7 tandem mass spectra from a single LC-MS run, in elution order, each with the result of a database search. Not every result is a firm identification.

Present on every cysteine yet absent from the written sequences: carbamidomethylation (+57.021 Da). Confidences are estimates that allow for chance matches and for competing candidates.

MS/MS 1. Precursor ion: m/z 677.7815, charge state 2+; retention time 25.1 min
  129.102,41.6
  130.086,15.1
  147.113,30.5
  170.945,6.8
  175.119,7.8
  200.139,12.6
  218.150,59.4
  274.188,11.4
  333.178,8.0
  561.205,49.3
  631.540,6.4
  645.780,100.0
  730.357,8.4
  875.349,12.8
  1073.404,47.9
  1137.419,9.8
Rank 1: RCQ[Deamidated]DWGAM[Oxidation]DAK (confidence 95%)
Precursor error: +3.2 ppm | Cleavages seen: 5 of 10 | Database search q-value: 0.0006 | Species: Homo sapiens | Measured neutral mass: 1353.548 Da
Peak assignments: [(645.780, "prec-CH4SO++"), (218.150, "y2+"), (561.205, "b4+"), (129.102, "y1-H2O+"), (147.113, "y1+"), (130.086, "y1-NH3+"), (875.349, "b7+"), (200.139, "y2-H2O+"), (1137.419, "b9+"), (730.357, "y7-CH4SO+"), (333.178, "y3+")]

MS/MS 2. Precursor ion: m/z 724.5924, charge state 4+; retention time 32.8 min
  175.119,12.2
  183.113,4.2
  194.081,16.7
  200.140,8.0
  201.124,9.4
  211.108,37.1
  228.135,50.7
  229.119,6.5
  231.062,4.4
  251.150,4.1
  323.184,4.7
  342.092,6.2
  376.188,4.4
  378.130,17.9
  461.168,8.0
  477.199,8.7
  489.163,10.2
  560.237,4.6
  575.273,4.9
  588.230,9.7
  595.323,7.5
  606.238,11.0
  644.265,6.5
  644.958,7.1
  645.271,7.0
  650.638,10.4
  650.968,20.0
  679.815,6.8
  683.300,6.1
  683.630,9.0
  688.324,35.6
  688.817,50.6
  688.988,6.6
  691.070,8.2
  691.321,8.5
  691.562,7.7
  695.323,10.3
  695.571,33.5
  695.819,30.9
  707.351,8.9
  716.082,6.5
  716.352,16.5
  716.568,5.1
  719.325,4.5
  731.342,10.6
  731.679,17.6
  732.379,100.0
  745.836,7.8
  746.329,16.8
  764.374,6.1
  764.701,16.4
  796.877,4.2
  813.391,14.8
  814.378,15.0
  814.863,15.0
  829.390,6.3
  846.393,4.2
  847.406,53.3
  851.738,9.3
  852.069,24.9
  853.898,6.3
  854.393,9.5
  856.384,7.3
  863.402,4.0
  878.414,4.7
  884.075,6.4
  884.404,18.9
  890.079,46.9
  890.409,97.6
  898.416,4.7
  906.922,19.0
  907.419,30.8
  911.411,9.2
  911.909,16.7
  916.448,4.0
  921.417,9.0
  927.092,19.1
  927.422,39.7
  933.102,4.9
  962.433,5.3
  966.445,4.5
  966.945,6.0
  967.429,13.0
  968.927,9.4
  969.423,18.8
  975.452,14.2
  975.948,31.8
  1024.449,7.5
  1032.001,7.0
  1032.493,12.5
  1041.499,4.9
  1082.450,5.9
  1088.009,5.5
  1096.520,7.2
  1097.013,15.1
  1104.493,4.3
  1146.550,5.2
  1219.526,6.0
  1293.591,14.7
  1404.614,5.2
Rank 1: VQDDFVEIHGKHN[Deamidated]ERQDDHGYISR (confidence 90%); VQDDFVEIHGKHNERQ[Deamidated]DDHGYISR (confidence 10%)
The fragments leave the site open.
Precursor error: +2.5 ppm | Cleavages seen: 16 of 23 | Species: Homo sapiens | Measured neutral mass: 2894.340 Da
Peak assignments (first sequence): [(732.379, "y6+"), (890.409, "y22+++ iso1"), (847.406, "y7+"), (228.135, "b2+"), (890.079, "y22+++"), (211.108, "b2-NH3+"), (688.324, "y11++"), (975.948, "y16++ iso1"), (907.419, "y15++ iso1"), (852.069, "y21+++ iso1"), (650.968, "y16+++ iso1"), (906.922, "y15++"), (378.130, "internal DDF"), (731.679, "y18+++ iso1"), (764.701, "y19+++ iso1"), (1097.013, "y18++ iso1"), (813.391, "y20+++"), (975.452, "y16++"), (175.119, "y1+"), (731.342, "y18+++"), (650.638, "y16+++"), (588.230, "b5-NH3+"), (851.738, "y21+++"), (477.199, "internal DDFV"), (200.140, "a2+"), (745.836, "y12++"), (595.323, "y5+"), (1096.520, "y18++"), (1032.001, "y17++"), (679.815, "y11-NH3++"), (829.390, "y7-H2O+"), (764.374, "y19+++"), (966.945, "y16-NH3++"), (1088.009, "y18-NH3++"), (962.433, "y8+"), (898.416, "y15-NH3++"), (323.184, "internal HGK"), (878.414, "y14++"), (966.445, "y16-H2O++"), (376.188, "internal FVE")]

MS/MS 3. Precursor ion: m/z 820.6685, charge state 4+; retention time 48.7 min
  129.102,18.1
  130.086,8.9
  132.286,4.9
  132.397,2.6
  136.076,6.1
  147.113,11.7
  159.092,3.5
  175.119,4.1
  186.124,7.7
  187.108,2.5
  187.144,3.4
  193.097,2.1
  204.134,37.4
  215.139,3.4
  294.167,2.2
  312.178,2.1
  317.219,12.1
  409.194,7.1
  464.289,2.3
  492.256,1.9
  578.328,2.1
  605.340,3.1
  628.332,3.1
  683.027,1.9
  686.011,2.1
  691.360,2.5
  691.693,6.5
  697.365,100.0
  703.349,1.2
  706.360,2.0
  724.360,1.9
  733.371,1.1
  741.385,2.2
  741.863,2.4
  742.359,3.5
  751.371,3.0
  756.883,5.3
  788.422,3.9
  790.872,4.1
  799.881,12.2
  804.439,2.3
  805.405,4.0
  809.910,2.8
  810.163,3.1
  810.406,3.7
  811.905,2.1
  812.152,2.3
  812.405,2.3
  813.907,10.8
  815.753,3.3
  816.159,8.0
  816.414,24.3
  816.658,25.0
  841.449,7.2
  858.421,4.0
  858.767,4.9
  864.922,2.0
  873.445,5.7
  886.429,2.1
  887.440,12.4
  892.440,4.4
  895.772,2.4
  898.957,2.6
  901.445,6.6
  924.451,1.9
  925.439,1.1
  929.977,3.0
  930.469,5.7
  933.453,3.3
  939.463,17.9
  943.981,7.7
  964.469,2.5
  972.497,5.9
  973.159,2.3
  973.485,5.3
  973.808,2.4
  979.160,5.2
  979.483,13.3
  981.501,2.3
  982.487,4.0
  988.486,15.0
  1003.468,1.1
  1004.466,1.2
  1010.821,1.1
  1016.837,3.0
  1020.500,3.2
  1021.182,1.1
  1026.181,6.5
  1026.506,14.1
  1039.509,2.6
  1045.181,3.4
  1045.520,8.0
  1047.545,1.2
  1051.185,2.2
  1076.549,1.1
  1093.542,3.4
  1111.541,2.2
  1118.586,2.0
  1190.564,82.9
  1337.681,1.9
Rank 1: LTSFRPAACAN[Deamidated]HRDSRLTIFEQENFLGK (confidence 90%)
Precursor error: +5.9 ppm | Cleavages seen: 15 of 27 | Species: Homo sapiens | Measured neutral mass: 3278.645 Da
Peak assignments: [(697.365, "y17+++"), (1190.564, "b11+"), (204.134, "y2+"), (816.658, "prec-NH3++++ iso1"), (816.414, "prec-NH3++++"), (129.102, "y1-H2O+"), (939.463, "b24+++"), (988.486, "b25+++"), (799.881, "b14++"), (317.219, "y3+"), (147.113, "y1+"), (130.086, "y1-NH3+"), (816.159, "prec-H2O++++"), (1045.520, "b27+++ iso1"), (186.124, "y2-H2O+"), (841.449, "y14++"), (409.194, "internal N[Deamidated]HR"), (901.445, "b23+++"), (1026.181, "b26+++"), (892.440, "y23+++"), (790.872, "b14-H2O++"), (858.421, "b22+++"), (742.359, "b13++"), (187.144, "a2+"), (1045.181, "b27+++"), (1093.542, "y9-H2O+"), (215.139, "b2+"), (815.753, "b21+++"), (605.340, "b5+"), (898.957, "y15++"), (964.469, "y8+"), (187.108, "y2-NH3+"), (464.289, "y4+"), (1111.541, "y9+"), (294.167, "b5-H2O++"), (578.328, "y5+"), (686.011, "b18+++"), (492.256, "internal TSFR"), (1076.549, "b19-NH3++"), (733.371, "b13-H2O++")]

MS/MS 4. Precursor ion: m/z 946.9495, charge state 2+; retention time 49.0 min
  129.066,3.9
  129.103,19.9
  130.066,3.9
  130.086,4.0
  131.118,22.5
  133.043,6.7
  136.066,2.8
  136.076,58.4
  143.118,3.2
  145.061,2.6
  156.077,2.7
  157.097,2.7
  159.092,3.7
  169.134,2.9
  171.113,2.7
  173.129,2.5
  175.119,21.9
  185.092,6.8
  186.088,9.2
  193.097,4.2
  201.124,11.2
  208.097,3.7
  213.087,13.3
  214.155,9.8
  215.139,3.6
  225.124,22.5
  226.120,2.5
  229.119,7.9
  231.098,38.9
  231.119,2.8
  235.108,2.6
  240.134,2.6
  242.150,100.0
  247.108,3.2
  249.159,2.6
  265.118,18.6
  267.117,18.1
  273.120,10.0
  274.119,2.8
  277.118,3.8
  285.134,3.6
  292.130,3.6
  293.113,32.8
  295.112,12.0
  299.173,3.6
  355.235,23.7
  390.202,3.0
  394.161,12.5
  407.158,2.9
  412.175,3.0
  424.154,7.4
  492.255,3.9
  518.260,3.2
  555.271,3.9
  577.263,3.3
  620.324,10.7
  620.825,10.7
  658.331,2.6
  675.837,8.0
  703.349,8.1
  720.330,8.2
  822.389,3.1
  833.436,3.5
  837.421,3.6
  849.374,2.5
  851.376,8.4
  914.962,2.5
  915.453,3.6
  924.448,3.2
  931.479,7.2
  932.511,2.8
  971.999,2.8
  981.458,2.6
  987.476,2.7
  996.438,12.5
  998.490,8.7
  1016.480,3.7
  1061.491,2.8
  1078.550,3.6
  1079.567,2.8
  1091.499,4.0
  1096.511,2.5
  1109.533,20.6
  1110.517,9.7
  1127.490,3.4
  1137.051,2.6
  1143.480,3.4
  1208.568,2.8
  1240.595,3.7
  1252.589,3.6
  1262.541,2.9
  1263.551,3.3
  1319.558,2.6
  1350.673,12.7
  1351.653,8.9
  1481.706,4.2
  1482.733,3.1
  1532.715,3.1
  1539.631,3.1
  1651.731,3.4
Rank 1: IQIFEKGDFSGQMYET (confidence 70%)
Measured neutral mass: 1891.884 Da
Peak assignments: [(242.150, "b2+"), (136.076, "imm Y"), (231.098, "y2-H2O+"), (355.235, "b3+"), (225.124, "b2-NH3+"), (1350.673, "b12+"), (394.161, "y3-H2O+"), (273.120, "internal SGQ"), (214.155, "a2+"), (675.837, "b12++"), (424.154, "internal MYE"), (931.479, "b8+"), (1481.706, "b13+"), (292.130, "internal FSG"), (1078.550, "b9+"), (1651.731, "y14+"), (1263.551, "y11+ iso1"), (518.260, "internal QIFE"), (390.202, "internal IFE"), (412.175, "y3+"), (407.158, "internal GDFS"), (1262.541, "y11+"), (274.119, "internal FSG-H2O")]

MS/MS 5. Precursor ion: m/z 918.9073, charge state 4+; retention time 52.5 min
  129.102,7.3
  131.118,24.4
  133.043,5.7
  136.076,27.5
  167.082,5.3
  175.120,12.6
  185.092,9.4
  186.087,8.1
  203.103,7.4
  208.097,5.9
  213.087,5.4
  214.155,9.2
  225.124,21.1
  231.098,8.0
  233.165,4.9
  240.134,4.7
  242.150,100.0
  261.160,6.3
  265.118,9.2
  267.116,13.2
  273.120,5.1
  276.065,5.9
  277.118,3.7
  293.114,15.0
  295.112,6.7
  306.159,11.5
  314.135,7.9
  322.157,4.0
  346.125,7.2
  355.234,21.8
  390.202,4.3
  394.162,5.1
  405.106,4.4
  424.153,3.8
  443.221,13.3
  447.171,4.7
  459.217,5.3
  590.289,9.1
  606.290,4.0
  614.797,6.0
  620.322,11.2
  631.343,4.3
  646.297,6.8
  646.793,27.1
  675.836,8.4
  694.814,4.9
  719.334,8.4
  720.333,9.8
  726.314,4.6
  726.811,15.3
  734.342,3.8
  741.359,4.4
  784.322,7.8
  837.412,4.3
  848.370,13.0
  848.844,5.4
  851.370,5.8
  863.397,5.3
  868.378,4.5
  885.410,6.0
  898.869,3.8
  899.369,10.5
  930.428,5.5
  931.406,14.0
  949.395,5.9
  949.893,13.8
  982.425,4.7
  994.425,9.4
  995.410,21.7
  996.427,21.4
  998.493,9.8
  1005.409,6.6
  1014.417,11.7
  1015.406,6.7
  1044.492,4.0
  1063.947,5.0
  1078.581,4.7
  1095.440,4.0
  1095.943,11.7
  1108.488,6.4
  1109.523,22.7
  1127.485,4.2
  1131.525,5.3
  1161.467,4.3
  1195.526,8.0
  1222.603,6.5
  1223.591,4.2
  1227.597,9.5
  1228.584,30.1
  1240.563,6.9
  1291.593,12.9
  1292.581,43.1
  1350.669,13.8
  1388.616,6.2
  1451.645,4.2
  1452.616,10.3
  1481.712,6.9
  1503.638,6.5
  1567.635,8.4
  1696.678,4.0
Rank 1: IQIFEKGDFSGQMYETTEDCPSIM[Oxidation]EQ[Deamidated]FHMR picked at isotope +1 (confidence 90%)
Cleavages seen: 22 of 29 | Species: Homo sapiens | Measured neutral mass: 3671.600 Da (M+1 peak)
Peak assignments: [(242.150, "b2+"), (1292.581, "y10+"), (1228.584, "y10-CH4SO+"), (136.076, "imm Y"), (646.793, "y10++"), (355.234, "b3+"), (995.410, "y7+"), (225.124, "b2-NH3+"), (726.811, "y11++"), (293.114, "internal YE"), (931.406, "y7-CH4SO+"), (1350.669, "b12+"), (949.893, "y15++"), (443.221, "y3+"), (267.116, "internal MY-CO"), (848.370, "y6+"), (175.120, "y1+"), (1014.417, "y16++"), (1095.943, "y17++"), (306.159, "y2+"), (899.369, "y14++"), (1452.616, "y11+"), (720.333, "y5+ iso1"), (185.092, "internal PS"), (265.118, "internal YE-CO"), (214.155, "a2+"), (590.289, "y4+"), (719.334, "y5+"), (1567.635, "y12+"), (675.836, "b12++"), (186.087, "internal GQ"), (231.098, "internal ET"), (1195.526, "y9+"), (784.322, "y12++"), (203.103, "internal TT"), (346.125, "internal TED"), (1481.712, "b13+"), (295.112, "internal MY"), (1005.409, "y16-H2O++"), (1503.638, "y12-CH4SO+"), (1222.603, "b11+"), (1108.488, "y8+"), (261.160, "internal IF"), (1388.616, "y11-CH4SO+"), (614.797, "y10-CH4SO++"), (276.065, "internal DC"), (133.043, "imm C(cam)"), (848.844, "y13++"), (213.087, "internal ET-H2O"), (1131.525, "y9-CH4SO+"), (167.082, "internal PS-H2O"), (273.120, "internal SGQ"), (394.162, "internal YET"), (1063.947, "y17-CH4SO++"), (233.165, "internal IF-CO"), (694.814, "y11-CH4SO++"), (447.171, "internal TTED"), (405.106, "internal EDC"), (741.359, "b13++"), (390.202, "internal IFE"), (631.343, "b5+"), (1161.467, "y18++"), (1044.492, "y8-CH4SO+"), (1696.678, "y13+"), (424.153, "internal MYE"), (277.118, "internal FE")]

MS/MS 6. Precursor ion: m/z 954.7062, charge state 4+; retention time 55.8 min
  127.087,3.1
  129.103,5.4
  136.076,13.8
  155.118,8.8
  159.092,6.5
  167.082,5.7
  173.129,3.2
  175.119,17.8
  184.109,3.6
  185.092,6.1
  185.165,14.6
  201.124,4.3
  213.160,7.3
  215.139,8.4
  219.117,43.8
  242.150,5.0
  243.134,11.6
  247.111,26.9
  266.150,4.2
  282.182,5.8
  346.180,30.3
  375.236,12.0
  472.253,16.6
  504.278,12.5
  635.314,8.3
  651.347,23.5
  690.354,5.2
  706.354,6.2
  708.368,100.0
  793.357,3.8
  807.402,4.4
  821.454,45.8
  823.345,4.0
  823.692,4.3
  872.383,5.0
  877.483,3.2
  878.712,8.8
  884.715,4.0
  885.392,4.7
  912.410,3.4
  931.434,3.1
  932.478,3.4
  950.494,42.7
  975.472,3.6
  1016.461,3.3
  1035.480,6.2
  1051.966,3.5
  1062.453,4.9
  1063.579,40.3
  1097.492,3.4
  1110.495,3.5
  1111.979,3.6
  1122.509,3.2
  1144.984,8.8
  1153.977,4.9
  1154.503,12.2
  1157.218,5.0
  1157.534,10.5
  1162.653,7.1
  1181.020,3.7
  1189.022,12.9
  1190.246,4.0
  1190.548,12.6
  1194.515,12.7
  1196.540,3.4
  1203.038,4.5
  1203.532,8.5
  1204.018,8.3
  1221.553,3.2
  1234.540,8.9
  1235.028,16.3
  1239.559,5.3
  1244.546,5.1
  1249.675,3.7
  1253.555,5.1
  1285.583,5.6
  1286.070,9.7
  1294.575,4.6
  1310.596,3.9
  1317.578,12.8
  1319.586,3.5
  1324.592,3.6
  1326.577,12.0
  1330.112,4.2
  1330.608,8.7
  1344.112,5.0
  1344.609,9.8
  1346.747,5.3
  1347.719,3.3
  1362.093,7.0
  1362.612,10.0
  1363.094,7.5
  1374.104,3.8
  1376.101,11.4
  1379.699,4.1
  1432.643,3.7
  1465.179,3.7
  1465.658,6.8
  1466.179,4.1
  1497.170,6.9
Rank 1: M[Oxidation]VVWDEDGFQ[Deamidated]GRRHEFTAECPSVLELGFETVR picked at isotope +2 (confidence 90%)
Cleavages seen: 14 of 31 | Species: Homo sapiens | Measured neutral mass: 3814.796 Da (M+2 peak)
Peak assignments: [(708.368, "y6+"), (821.454, "y7+"), (219.117, "a2+"), (950.494, "y8+"), (1063.579, "y9+"), (346.180, "b3+"), (247.111, "b2+"), (651.347, "y5+"), (175.119, "y1+"), (185.165, "internal VL-CO"), (504.278, "y4+"), (1154.503, "b19++"), (375.236, "y3+"), (1326.577, "b22++"), (243.134, "internal LE"), (1376.101, "b23++"), (215.139, "internal LE-CO"), (213.160, "internal VL"), (1162.653, "y10+"), (1497.170, "b25++"), (159.092, "imm W"), (185.092, "internal PS"), (282.182, "b3-CH4SO+"), (167.082, "internal PS-H2O"), (690.354, "y6-H2O+"), (201.124, "internal TV"), (823.345, "b20+++"), (884.715, "b22+++"), (1432.643, "b24++"), (1249.675, "y11+"), (932.478, "y8-H2O+"), (173.129, "internal TV-CO")]

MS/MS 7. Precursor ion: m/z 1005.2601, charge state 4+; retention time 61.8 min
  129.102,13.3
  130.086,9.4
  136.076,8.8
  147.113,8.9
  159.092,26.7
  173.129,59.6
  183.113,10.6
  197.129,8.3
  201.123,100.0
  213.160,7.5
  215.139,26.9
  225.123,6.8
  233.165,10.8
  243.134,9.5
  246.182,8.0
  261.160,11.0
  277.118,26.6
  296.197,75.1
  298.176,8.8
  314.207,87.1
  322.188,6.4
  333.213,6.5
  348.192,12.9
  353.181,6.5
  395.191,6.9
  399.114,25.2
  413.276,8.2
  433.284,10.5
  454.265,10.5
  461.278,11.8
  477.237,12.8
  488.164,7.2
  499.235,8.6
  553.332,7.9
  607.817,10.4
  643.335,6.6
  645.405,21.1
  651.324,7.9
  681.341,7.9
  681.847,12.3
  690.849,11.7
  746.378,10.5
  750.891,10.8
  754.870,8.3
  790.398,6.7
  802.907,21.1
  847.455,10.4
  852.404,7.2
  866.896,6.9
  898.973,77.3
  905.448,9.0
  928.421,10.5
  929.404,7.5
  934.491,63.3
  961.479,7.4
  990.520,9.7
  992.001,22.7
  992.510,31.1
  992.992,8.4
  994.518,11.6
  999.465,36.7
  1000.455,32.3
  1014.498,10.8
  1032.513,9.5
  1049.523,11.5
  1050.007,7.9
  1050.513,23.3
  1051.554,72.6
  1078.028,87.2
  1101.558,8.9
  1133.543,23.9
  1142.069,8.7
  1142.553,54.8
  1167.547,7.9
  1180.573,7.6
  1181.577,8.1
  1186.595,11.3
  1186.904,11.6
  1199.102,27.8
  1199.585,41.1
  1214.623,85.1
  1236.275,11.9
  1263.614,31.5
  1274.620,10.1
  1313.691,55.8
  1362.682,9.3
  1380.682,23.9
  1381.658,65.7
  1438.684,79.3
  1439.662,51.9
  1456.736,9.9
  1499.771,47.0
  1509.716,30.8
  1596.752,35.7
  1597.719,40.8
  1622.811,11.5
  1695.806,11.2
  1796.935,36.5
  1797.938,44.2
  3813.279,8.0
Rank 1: ISLFEGANFKGNTIEIQ[Deamidated]GDDAPSLWVYGFSDRVGSVK (confidence 60%); ISLFEGANFKGN[Deamidated]TIEIQGDDAPSLWVYGFSDRVGSVK (confidence 25%); ISLFEGAN[Deamidated]FKGNTIEIQGDDAPSLWVYGFSDRVGSVK (confidence 10%)
The fragments leave the site open.
Species: Homo sapiens | Measured neutral mass: 4017.011 Da
Peak assignments (first sequence): [(201.123, "b2+"), (1078.028, "y20++"), (314.207, "b3+"), (1214.623, "y11+"), (898.973, "y16++"), (296.197, "b3-H2O+"), (1051.554, "y10+"), (934.491, "y17++"), (173.129, "a2+"), (1313.691, "y12+"), (1142.553, "y21++"), (1499.771, "y13+"), (1797.938, "y16+ iso1"), (1796.935, "y16+"), (1263.614, "y23++"), (992.510, "y18++ iso1"), (1199.102, "y22++"), (215.139, "internal TI"), (159.092, "imm W"), (277.118, "internal FE"), (1133.543, "y21-H2O++"), (992.001, "y18++"), (802.907, "b15-NH3++"), (645.405, "y6+"), (129.102, "y1-H2O+"), (348.192, "internal SLF"), (477.237, "internal SLFE"), (681.847, "b13-NH3++"), (461.278, "b4+"), (994.518, "y9+"), (1049.523, "y19++"), (1186.595, "y33+++"), (261.160, "internal LF"), (233.165, "internal LF-CO"), (183.113, "b2-H2O+"), (433.284, "a4+"), (607.817, "y11++"), (847.455, "y8+"), (243.134, "internal IE"), (130.086, "y1-NH3+"), (1362.682, "b13-NH3+"), (147.113, "y1+"), (298.176, "internal PSL"), (136.076, "imm Y"), (197.129, "internal TI-H2O"), (246.182, "y2+"), (681.341, "b13-H2O++"), (961.479, "b9-H2O+"), (225.123, "internal IE-H2O"), (333.213, "y3+")]

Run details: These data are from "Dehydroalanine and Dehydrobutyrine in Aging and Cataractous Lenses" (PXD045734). Sample origin: Homo sapiens. Lens regions homogenized and split into water-soluble, urea-soluble and urea-insoluble fractions; reduced, alkylated, trypsin-digested, STAGE-tip cleaned; nanoLC C18 90-min gradient, Q Exactive Plus, data-dependent HCD MS/MS. Sample conditions: material: lens fiber cells; extract: urea-soluble fraction; lens region: inner nucleus. Digest: trypsin. Precursors were fragmented using HCD.